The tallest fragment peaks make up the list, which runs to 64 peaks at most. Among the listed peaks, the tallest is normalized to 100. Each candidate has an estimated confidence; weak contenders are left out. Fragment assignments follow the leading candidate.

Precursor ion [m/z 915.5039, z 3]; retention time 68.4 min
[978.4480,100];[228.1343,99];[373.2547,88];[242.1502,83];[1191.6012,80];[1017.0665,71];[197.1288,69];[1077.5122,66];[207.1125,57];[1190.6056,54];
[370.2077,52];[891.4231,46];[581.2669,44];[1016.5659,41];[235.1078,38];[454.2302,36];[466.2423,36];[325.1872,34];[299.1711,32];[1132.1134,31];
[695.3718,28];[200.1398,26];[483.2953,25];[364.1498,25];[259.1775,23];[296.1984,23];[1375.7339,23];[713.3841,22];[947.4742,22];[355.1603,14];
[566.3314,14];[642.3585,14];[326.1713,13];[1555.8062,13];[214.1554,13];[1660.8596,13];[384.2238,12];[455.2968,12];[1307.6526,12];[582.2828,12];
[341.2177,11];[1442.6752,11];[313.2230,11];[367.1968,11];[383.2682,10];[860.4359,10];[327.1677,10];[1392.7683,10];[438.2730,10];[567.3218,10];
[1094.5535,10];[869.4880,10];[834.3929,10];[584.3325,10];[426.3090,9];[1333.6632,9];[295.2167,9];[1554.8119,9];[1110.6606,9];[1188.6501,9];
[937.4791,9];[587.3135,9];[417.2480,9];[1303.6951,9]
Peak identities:
ion	m/z
y3	373.2547
b3	242.1502
y20 2+ 13C	1017.0665
b4	370.2077
y20 2+	1016.5659
AVQ internal	299.1711
b7-H2O	695.3718
b5	483.2953
PVV internal	296.1984
y13-NH3	1375.7339
b7	713.3841
b6-H2O	566.3314
y6	642.3585
EPV internal	326.1713
a3	214.1554
a5	455.2968
VQL internal	341.2177
y13	1392.7683
b6-NH3	567.3218
y8	869.4880
b6	584.3325
Best match: AAVQLTEPVVTATAPIPSEARPGDVVR
Probability correct: 90%
Lower-ranked matches: none
PTMs: none; Matched intensity: 35%; Backbone bonds with an ion: 9 of 26; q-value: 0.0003; Measured neutral mass: 2743.490 Da; Order taken from the database: A1-V3, P8-A14, P15-E19, A20-R21, P22-D24, V25-R27

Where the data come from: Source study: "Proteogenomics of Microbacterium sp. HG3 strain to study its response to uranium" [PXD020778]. Sample species: Microbacterium sp. Sample details: strain: HG3. Enzyme used for proteolysis: trypsin. Spectra were acquired on Q Exactive HF.